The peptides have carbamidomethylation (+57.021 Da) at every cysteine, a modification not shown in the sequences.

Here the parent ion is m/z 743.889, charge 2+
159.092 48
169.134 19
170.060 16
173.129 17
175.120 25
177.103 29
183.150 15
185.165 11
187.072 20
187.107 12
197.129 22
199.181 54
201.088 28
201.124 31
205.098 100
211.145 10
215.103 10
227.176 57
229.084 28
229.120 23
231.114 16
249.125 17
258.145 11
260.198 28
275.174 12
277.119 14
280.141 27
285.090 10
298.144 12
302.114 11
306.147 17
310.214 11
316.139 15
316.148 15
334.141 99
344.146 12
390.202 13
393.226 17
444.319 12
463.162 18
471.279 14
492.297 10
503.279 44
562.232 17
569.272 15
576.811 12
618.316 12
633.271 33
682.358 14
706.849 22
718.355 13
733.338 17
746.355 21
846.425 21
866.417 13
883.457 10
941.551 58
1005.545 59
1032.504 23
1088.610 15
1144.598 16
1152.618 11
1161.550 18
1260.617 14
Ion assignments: 275.174 [y2], 390.202 [y3], 503.279 [y4], 618.316 [y5], 733.338 [y6], 846.425 [y7], 1032.504 [y8], 1161.550 [y9], 1260.617 [y10], 227.176 [b2], 258.145 [y2-17], 199.181 [a2], 344.146 [int. LDD], 159.092 [Imm-W]
Proposed sequence: LLVEWLDDIDQK
Chance of being right: 0.90
Alternative assignments: none found
PTMs: none
Theoretical neutral mass: 1485.7715 Da
Explained intensity: 24%
Cleavages seen: 9 of 11
Measured neutral mass: 1485.763 Da
Residues the ladder does not order: Q11-K12

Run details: Source organism: Bombyx mori. Conditions of this sample: material: whole animal; time: pupa, day 3 post-pupation; stage: pupa. For digestion, trypsin was used. Acquisition: HCD on Orbitrap Exploris 480.